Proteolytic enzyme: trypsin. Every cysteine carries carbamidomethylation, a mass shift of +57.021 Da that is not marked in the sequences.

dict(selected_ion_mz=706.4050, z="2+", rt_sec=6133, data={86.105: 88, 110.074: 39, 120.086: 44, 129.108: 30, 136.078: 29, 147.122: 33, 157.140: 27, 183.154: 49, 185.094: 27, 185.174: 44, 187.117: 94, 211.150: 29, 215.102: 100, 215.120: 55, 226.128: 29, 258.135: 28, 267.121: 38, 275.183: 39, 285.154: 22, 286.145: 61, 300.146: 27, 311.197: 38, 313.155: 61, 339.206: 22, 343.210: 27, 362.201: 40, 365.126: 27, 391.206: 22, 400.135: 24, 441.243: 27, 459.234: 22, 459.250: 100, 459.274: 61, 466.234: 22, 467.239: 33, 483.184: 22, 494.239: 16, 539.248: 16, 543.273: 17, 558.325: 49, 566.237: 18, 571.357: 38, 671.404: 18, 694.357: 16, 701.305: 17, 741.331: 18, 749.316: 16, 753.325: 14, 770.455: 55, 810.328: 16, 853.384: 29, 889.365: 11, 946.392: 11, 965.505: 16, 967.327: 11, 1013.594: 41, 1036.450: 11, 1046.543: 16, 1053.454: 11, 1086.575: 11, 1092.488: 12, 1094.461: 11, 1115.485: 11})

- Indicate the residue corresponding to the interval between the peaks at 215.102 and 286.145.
  The step is 71.043; alanine (A) has residue mass 71.037 and matches it.

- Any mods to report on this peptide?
  No modification to report.

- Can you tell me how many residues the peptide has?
  15 residues long.

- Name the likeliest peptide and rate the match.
  DVAIGSVVLVPSGAK [99%]

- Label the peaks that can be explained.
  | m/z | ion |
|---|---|
| 215.102 | b2 |
| 459.250 | y5 |
| 286.145 | b3 |
| 770.455 | y8 |
| 558.325 | y6 |
| 1013.594 | y11 |
| 362.201 | y4 |
| 258.135 | a3 |
| 441.243 | y5-H2O |
| 671.404 | y7 |
| 543.273 | b6 |